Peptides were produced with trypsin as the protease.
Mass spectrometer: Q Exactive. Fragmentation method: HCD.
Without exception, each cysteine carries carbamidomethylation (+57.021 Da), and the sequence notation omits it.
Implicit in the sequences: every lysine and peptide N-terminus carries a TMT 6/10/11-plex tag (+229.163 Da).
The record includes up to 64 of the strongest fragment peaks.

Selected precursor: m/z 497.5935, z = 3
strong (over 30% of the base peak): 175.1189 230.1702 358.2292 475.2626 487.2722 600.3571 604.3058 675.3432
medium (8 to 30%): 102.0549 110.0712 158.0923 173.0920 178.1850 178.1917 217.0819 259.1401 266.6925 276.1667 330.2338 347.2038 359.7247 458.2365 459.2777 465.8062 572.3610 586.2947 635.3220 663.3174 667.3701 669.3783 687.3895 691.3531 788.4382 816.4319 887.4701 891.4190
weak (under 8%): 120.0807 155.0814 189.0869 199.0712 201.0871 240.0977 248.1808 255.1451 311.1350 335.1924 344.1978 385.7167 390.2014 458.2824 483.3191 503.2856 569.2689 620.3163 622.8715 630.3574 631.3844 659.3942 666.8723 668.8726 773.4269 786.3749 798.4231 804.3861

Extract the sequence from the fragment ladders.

Converting the precursor at m/z 497.5935 (3+) to neutral mass gives 1489.759 Da.

y series (read from the C-terminus; start 19.018, water plus a proton):
y1 175.1189: +156.1011 = R
y2 276.1667: +101.0478 = T
y3 347.2038: +71.0371 = A
y4 475.2626: +128.0588 = Q
y5 604.3058: +129.0432 = E
y6 675.3432: +71.0374 = A
y7 804.3861: +129.0429 = E
y8 891.4190: +87.0329 = S
Last y ion to whole peptide (MH+): 599.35 = a gap of unknown composition

b series, N-terminal residue first, counted from a proton (1.007):
b1 358.2292: +357.2219 = Q with the terminal +229.16
b2 487.2722: +129.0430 = E
b3 600.3571: +113.0849 = L/I
b4 687.3895: +87.0324 = S
b5 816.4319: +129.0424 = E
b6 887.4701: +71.0382 = A

The peptide QELSEAEQATR is the match, with a theoretical mass of 1489.758 Da. Telling L from I takes more than these masses.

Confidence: very strong
Identified fragments: imm E 102.0549, int AT-H2O 155.0814, y1-NH3 158.0923, int AT 173.0920, y1 175.1189, int SE-CO 189.0869, int SE-H2O 199.0712, int EA 201.0871, int SE 217.0819, tag ion 230.1702, y2-NH3 259.1401, y2 276.1667, a1 330.2338, y3 347.2038, b1 358.2292, y4-NH3 458.2365, a2 459.2777, y4 475.2626, b2 487.2722, a3 572.3610, y5-H2O 586.2947, b3 600.3571, y5 604.3058, a4 659.3942, b4-H2O 669.3783, y6 675.3432, b4 687.3895, y7-H2O 786.3749, a5 788.4382, b5-H2O 798.4231, y7 804.3861, b5 816.4319, b6 887.4701, y8 891.4190